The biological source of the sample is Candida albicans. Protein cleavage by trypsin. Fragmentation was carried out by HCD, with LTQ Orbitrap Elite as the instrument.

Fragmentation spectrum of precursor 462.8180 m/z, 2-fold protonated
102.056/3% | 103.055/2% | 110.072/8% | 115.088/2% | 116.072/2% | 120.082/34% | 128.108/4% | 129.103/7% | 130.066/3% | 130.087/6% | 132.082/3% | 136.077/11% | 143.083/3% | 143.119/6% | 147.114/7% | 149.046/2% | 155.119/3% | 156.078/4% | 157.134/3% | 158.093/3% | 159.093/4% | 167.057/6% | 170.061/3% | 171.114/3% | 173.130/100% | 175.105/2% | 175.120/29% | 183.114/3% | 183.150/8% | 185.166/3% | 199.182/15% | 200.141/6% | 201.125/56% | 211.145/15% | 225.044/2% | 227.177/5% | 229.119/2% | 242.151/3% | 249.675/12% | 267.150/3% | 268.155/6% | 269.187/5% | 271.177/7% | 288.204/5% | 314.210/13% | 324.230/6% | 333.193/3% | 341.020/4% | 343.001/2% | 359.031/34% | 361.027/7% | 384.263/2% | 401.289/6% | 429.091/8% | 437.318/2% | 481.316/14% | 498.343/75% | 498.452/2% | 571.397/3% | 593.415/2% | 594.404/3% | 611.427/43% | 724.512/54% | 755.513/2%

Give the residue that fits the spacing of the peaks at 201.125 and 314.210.
gap=113.085; residue=leucine or isoleucine (L/I); residue mass=113.084

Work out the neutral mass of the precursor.
Taking the proton mass 1.00728 off the m/z and then multiplying by 2 gives 923.621 Da.

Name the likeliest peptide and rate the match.
SLILPLIR (confidence 99%)

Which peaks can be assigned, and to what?
y1 +R 175.120, y2 +I 288.204, y3 +L 401.289, y4 +P 498.343, y4++ 249.675, y5 +L 611.427, y6 +I 724.512, b2 +SL 201.125, b3 +I 314.210, y1-NH3 158.093, y2-NH3 271.177, y3-NH3 384.263, y4-NH3 481.316, y5-NH3 594.404, b2-H2O 183.114, a2 173.130, int LP-CO 183.150, int LI-CO 199.182, int LP 211.145, int LI 227.177, int ILP 324.230, int LILP 437.318

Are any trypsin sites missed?
It has none.

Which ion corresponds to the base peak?
m/z 173.130 is assigned as a2, that is, the first 2 residues (SL), charge 1+, minus CO.

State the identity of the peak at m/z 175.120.
Identity of m/z 175.120: y1 - the last residue (R), charge 1+.

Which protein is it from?
Sphinganine kinase (CAALFM_C101400CA, Q5A905), residues 62 to 69.